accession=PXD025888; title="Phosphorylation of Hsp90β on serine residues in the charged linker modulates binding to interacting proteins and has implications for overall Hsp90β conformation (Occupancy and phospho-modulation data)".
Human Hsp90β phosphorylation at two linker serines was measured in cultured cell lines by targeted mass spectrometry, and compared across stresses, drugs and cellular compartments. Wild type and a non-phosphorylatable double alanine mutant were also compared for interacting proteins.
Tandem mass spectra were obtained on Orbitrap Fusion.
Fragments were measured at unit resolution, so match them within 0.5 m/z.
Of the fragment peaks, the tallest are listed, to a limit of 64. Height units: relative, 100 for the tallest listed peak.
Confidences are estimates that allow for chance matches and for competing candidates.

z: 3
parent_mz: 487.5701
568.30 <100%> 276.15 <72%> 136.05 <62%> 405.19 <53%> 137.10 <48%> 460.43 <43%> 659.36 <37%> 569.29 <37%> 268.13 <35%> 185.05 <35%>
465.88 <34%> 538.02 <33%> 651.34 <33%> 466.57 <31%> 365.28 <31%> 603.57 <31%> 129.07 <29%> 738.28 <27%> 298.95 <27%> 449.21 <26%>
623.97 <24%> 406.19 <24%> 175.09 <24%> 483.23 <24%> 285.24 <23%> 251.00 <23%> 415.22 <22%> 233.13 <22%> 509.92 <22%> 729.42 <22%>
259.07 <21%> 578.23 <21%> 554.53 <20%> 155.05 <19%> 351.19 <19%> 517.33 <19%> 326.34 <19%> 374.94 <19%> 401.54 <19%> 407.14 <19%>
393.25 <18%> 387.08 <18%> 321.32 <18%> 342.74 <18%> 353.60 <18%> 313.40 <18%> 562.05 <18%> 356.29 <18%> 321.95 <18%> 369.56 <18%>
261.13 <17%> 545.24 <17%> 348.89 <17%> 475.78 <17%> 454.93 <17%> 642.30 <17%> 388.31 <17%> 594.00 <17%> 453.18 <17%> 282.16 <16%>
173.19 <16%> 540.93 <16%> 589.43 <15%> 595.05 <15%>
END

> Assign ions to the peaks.
175.09: y1 +R | 276.15: y2 +T | 405.19: y3 +E | 568.30: y4 +Y | 285.24: b2 +KR | 545.24: b4 +PY | 659.36: b5 +N | 268.13: b2-NH3 | 517.33: a4 | 136.05: imm Y | 569.29: y4 isotope

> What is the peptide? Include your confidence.
- KRPYNSM(ox)YETR	99%